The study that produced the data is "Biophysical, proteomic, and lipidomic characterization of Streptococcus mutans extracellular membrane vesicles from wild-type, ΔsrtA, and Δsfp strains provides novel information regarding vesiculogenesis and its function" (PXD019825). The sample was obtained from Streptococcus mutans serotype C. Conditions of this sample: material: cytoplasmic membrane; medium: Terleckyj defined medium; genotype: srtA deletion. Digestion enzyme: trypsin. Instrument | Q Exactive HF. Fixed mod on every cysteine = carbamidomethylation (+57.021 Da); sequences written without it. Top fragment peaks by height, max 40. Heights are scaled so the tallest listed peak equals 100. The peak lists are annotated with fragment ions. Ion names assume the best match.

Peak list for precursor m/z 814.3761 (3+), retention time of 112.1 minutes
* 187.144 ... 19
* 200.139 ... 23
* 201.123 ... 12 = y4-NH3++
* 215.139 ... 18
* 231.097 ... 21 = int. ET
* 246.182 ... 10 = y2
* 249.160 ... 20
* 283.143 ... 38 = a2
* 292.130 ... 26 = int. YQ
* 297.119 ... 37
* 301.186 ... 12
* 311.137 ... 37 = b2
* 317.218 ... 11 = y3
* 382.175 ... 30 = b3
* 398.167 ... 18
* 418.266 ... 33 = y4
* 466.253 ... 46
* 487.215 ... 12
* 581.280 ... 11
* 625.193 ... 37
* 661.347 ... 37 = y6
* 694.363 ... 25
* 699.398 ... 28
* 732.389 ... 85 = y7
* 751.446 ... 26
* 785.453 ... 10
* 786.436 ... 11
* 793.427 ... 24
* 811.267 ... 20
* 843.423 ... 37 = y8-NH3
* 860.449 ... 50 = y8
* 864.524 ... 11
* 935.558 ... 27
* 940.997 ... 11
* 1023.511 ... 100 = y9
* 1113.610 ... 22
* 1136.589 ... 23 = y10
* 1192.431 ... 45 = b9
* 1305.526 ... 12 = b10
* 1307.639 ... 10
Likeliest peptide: FYAWCGYEDILYQANETAVK
Probability correct: 99%
Mass error: +0.8 ppm
Share of listed intensity explained: 56%
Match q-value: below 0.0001
Precursor neutral mass: 2440.106 Da